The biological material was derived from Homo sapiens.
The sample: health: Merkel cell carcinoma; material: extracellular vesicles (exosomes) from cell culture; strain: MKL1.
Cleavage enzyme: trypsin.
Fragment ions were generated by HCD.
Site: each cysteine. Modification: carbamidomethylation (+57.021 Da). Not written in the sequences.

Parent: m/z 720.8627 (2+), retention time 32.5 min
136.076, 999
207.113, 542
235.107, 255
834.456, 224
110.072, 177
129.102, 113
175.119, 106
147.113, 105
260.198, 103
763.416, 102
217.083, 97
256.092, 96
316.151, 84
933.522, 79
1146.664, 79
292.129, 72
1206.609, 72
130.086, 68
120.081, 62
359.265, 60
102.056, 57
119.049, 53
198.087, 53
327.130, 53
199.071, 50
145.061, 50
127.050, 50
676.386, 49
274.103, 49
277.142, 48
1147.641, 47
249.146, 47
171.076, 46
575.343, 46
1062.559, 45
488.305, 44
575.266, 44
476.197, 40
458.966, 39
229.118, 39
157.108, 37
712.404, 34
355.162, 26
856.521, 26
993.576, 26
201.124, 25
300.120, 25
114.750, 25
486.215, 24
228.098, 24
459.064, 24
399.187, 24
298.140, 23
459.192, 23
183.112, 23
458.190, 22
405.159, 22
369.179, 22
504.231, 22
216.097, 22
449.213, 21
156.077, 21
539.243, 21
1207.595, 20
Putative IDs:
1. YAGSQ[+0.9840]VASTSEVLK, probability 99%
Modifications: deamidation on Q5; Precursor mass error: -2.5 ppm; Cleavages seen: 12 of 13; Protein: von Willebrand factor (VWF, P04275); Protein's organism: Homo sapiens
Peak identities: 102.056 -> Imm-E; 127.050 -> int. GS-H2O; 129.102 -> y1-H2O; 130.086 -> y1-NH3; 136.076 -> Imm-Y; 145.061 -> int. GS; 147.113 -> y1; 198.087 -> int. AGS-H2O; 199.071 -> int. SQ[+0.9840]-H2O; 201.124 -> int. Q[+0.9840]V-CO; 207.113 -> a2; 216.097 -> int. AGS; 217.083 -> int. SQ[+0.9840]; 229.118 -> int. Q[+0.9840]V; 235.107 -> b2; 256.092 -> int. GSQ[+0.9840]-H2O; 260.198 -> y2; 274.103 -> int. GSQ[+0.9840]; 292.129 -> b3; 298.140 -> int. SQ[+0.9840]V-H2O; 316.151 -> int. SQ[+0.9840]V; 359.265 -> y3; 405.159 -> int. STSE; 488.305 -> y4; 575.343 -> y5; 676.386 -> y6; 763.416 -> y7; 834.456 -> y8; 933.522 -> y9; 1062.559 -> y10; 1206.609 -> y12